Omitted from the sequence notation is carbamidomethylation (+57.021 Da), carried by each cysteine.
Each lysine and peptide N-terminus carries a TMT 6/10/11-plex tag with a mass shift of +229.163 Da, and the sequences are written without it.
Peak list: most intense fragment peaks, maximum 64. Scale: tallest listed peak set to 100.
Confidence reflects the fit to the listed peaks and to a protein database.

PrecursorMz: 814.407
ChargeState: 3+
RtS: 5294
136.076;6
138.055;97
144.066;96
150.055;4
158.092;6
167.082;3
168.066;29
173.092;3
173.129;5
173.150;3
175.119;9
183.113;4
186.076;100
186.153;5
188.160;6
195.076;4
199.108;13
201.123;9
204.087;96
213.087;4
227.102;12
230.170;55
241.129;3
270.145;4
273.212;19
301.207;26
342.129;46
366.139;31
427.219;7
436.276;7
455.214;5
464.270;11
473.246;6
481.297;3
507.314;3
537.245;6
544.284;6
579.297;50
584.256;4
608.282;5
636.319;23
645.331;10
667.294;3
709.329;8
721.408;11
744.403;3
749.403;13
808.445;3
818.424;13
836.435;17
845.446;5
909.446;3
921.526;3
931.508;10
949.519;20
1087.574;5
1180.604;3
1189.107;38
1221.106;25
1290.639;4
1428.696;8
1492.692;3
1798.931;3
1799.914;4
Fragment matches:
tag ion	230.170
b3	579.297
internal PED	342.129
b1	301.207
parent²⁺	1221.106
b4	636.319
b7	949.519
a1	273.212
b6	836.435
b5	749.403
b6-H2O	818.424
a5	721.408
b2	464.270
b7-H2O	931.508
y6-CH4SO	645.331
y1	175.119
y6	709.329
y13-CH4SO	1428.696
internal SLPE	427.219
a2	436.276
y4-CH4SO	473.246
y1-NH3	158.092
y4	537.245
y5-CH4SO	544.284
Y immonium	136.076
y8-CH4SO	845.446
internal LPED	455.214
y5	608.282
y10-CH4SO	1087.574
internal PEDIE	584.256
b10	1290.639
y7-CH4SO	744.403
a6	808.445
y13	1492.692
y8	909.446
a7	921.526
Rank 1: AYDGLSLPEDIETVTASQM[+15.9949]R (99%)
Mods: oxidation on M19 | Molecular formula: C101[13C]4H170N25[15N]O38S | Theoretical neutral mass: 2440.1995 Da | Intensity explained: 44% | Bonds covered: 13 of 19 | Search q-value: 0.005 | Precursor neutral mass: 2440.199 Da

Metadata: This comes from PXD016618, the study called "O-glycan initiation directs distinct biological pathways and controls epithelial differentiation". The specimen is from Homo sapiens. Sample conditions: run type: fraction series; strain: HaCaT; material: keratinocyte cell line; extract: Jacalin lectin enriched desialylated O-glycopeptides; method: TMT10plex, Orbitrap Fusion, HCD/ETD; mixed conditions: wild type, GALNT1 knockout, GALNT2 knockout, GALNT3 knockout (three clones each); fraction: high pH fraction 2. Proteolysis was carried out with trypsin.